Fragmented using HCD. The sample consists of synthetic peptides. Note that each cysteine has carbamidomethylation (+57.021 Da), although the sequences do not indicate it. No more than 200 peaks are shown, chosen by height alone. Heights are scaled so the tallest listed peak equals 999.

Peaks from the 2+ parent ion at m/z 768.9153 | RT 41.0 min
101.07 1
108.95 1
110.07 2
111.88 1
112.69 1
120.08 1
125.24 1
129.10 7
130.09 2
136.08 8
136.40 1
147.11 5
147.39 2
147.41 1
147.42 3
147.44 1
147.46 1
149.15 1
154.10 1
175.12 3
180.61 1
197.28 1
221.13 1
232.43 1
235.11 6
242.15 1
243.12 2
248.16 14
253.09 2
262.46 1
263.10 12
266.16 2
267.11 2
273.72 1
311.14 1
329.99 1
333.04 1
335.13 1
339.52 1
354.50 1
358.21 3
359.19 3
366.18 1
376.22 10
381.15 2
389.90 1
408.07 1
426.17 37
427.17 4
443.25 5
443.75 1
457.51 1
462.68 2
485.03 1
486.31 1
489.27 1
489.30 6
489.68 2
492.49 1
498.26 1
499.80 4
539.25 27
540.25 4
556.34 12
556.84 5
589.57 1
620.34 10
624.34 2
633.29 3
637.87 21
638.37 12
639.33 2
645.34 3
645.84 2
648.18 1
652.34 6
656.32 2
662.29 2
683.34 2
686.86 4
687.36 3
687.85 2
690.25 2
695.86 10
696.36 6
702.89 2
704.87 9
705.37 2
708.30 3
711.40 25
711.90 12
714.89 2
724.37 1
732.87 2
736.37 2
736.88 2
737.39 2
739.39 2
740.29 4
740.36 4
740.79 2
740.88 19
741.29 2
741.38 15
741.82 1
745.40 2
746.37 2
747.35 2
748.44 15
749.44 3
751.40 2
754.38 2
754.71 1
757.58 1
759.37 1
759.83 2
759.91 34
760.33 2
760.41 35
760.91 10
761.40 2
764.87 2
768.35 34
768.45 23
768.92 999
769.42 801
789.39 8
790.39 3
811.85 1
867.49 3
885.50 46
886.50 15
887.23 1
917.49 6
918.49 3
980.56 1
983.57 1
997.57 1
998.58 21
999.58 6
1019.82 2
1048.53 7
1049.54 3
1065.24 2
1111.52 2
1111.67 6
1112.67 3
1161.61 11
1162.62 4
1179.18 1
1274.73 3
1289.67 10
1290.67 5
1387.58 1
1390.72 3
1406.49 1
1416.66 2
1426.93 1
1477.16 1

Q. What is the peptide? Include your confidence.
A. DFYLIHKMIQTK
Confidence: 0.99
Other possibilities: none

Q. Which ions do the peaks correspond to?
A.
ion	m/z
Q immonium	101.07
H immonium	110.07
F immonium	120.08
y1-H2O	129.10
y1-NH3	130.09
Y immonium	136.08
y1	147.11
a2	235.11
internal IQ	242.15
y2	248.16
b2	263.10
internal HK	266.16
internal FY	311.14
y3-H2O	358.21
y3-NH3	359.19
y3	376.22
b3	426.17
b3+i	427.17
y7(2+)	443.25
y4	489.30
y8(2+)	499.80
b4	539.25
b4+i	540.25
y9(2+)	556.34
y9(2+)+i	556.84
y5	620.34
a5	624.34
y10(2+)	637.87
y10(2+)+i	638.37
b10(2+)	645.34
b10(2+)+i	645.84
b5	652.34
b11-H2O(2+)	686.86
b11-H2O(2+)+i	687.36
b11(2+)	695.86
b11(2+)+i	696.36
y11-NH3(2+)	702.89
y11(2+)	711.40
y11(2+)+i	711.90
y6	748.44
y6+i	749.44
p-H2O(2+)	759.91
p-H2O(2+)+i	760.41
p-H2O(2+)+2i	760.91
a6	761.40
p(2+)	768.92
p(2+)+i	769.42
b6	789.39
b6+i	790.39
y7-H2O	867.49
y7	885.50
y7+i	886.50
b7	917.49
b7+i	918.49
y8	998.58
y8+i	999.58
b8	1048.53
b8+i	1049.54
y9	1111.67
y9+i	1112.67
b9	1161.61
b9+i	1162.62
y10	1274.73
b10	1289.67
b10+i	1290.67
b11	1390.72